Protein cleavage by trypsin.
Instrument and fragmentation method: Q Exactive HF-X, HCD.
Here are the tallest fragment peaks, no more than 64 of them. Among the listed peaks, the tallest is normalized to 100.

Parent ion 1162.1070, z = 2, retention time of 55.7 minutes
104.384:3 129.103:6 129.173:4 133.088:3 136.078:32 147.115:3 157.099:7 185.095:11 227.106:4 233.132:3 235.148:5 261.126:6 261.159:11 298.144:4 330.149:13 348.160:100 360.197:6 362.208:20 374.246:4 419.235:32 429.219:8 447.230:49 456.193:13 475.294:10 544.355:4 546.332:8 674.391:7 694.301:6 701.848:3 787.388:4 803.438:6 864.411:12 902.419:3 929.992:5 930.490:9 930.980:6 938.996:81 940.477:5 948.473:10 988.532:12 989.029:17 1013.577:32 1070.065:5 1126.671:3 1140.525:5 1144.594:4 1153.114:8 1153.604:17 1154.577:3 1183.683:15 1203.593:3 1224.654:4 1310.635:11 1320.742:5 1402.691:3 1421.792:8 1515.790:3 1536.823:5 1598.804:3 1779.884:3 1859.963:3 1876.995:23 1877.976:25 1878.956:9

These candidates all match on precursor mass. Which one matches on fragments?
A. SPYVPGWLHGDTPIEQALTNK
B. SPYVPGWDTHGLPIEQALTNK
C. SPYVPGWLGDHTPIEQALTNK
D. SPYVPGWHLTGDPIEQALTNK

Answer: B
Matching the b and y ions to the spectrum gives 18 for A, 22 for B, 18 for C and 18 for D.

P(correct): 99%
Ions assigned:
129.103 → y1-H2O
136.078 → imm. Y
147.115 → y1
157.099 → a2
185.095 → b2
233.132 → internal-PY-CO
261.126 → internal-PY
261.159 → y2
330.149 → b3-H2O
348.160 → b3
360.197 → internal-PYV
362.208 → y3
419.235 → a4
429.219 → b4-H2O
447.230 → b4
456.193 → internal-PGWD
475.294 → y4
546.332 → y5
674.391 → y6
694.301 → internal-PGWDTH
787.388 → b7
803.438 → y7
902.419 → b8
929.992 → y17-H2O(2+)
930.490 → y17-H2O(2+)+i
938.996 → y17(2+)
988.532 → y18(2+)
989.029 → y18(2+)+i
1013.577 → y9
1070.065 → y19(2+)
1126.671 → y10
1140.525 → b10
1183.683 → y11
1310.635 → b12
1320.742 → y12
1421.792 → y13
1536.823 → y14
1859.963 → y17-NH3
1876.995 → y17